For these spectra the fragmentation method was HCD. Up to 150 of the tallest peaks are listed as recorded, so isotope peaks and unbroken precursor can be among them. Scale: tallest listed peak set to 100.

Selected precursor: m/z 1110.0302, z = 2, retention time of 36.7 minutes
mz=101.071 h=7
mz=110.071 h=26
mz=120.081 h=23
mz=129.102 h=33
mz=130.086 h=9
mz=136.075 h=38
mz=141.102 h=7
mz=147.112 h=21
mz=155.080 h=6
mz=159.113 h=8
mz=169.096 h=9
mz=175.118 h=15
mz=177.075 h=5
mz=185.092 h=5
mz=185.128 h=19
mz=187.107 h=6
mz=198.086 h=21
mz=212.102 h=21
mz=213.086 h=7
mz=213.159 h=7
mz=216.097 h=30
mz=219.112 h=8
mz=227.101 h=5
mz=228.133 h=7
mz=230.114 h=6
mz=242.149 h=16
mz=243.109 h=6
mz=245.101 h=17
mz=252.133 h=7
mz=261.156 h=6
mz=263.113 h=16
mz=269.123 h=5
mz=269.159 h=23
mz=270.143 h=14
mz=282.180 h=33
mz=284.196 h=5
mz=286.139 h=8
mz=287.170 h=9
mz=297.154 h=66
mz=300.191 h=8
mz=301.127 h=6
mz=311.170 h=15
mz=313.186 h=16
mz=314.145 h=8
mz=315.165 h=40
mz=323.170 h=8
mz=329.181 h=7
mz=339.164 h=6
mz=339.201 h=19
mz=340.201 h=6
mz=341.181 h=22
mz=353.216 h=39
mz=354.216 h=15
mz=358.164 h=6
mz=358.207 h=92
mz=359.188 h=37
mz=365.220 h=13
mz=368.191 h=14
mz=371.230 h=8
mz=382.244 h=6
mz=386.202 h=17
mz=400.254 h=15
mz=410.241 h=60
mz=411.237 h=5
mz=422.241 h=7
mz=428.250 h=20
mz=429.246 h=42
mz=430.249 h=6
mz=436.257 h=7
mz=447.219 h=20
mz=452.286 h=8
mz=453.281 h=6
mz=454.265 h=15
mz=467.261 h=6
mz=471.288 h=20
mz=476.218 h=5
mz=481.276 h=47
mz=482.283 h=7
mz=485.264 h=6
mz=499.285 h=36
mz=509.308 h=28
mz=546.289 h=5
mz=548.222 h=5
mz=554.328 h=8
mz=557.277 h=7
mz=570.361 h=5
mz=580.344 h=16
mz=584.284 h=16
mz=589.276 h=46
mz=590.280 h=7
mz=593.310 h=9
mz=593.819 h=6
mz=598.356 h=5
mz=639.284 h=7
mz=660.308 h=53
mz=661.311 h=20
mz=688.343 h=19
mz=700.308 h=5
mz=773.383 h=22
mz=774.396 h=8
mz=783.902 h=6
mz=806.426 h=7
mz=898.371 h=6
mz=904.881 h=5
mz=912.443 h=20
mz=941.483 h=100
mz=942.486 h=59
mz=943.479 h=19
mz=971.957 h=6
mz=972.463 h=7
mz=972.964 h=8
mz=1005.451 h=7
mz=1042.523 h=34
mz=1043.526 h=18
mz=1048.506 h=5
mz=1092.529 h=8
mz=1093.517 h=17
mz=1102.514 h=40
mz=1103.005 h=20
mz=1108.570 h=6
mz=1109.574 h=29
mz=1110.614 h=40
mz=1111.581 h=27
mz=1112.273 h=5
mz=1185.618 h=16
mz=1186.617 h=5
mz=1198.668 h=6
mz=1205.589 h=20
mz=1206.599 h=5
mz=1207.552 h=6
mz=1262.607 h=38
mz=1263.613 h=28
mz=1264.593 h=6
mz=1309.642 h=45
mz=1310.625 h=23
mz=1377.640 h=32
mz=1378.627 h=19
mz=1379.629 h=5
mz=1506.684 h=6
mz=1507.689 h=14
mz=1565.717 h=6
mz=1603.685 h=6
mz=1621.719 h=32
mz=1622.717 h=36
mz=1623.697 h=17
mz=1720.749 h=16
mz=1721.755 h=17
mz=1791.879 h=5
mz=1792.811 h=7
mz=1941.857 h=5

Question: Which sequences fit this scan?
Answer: GASVLAVDEN[Deamidated]GYTPALAC[Carbamidomethyl]APNK
Match probability: 0.99
Lower-ranked matches: -

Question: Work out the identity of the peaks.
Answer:
* 101.071 = a2
* 129.102 = y1-H2O
* 130.086 = y1-NH3
* 136.075 = Imm-Y
* 141.102 = int(PA-CO)
* 147.112 = y1
* 159.113 = int(SV-CO)
* 169.096 = int(PA)
* 185.128 = int(LA)
* 187.107 = int(SV)
* 198.086 = b3-H2O
* 212.102 = int(PN)
* 213.159 = int(VL)
* 216.097 = b3
* 252.133 = int(TPA-H2O)
* 261.156 = y2
* 270.143 = int(TPA)
* 282.180 = int(PAL)
* 284.196 = int(VLA)
* 286.139 = int(AVD)
* 287.170 = a4
* 297.154 = b4-H2O
* 300.191 = int(SVL)
* 315.165 = b4
* 341.181 = y3-NH3
* 353.216 = int(PALA)
* 354.216 = int(PALA) 13C
* 358.207 = y3
* 371.230 = int(ASVL)
* 400.254 = a5
* 410.241 = b5-H2O
* 411.237 = y4-H2O
* 428.250 = b5
* 429.246 = y4
* 430.249 = y4 13C
* 471.288 = a6
* 481.276 = b6-H2O
* 482.283 = b6-H2O 13C
* 499.285 = b6
* 570.361 = a7
* 580.344 = b7-H2O
* 584.284 = int(PALAC[Carbamidomethyl]A)
* 589.276 = y5
* 590.280 = y5 13C
* 598.356 = b7
* 660.308 = y6
* 661.311 = y6 13C
* 773.383 = y7
* 941.483 = y9
* 942.486 = y9 13C
* 1042.523 = y10
* 1043.526 = y10 13C
* 1205.589 = y11
* 1206.599 = y11 13C
* 1262.607 = y12
* 1263.613 = y12 13C
* 1377.640 = y13
* 1506.684 = y14
* 1603.685 = y15-H2O
* 1621.719 = y15
* 1622.717 = y15 13C
* 1941.857 = b20-NH3

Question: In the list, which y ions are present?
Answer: y1, y2, y3, y4, y5, y6, y7, y9, y10, y11, y12, y13, y14 and y15.

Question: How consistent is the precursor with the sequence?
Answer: The calculated m/z comes out at 1110.0361, for an error of -5.3 ppm.

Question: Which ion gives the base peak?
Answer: m/z 941.483 represents y9, namely the last 9 residues (PALACAPNK), charge 1+.

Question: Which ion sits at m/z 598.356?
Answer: The peak at m/z 598.356 is the ion b7, which here means the first 7 residues (GASVLAV), charge 1+.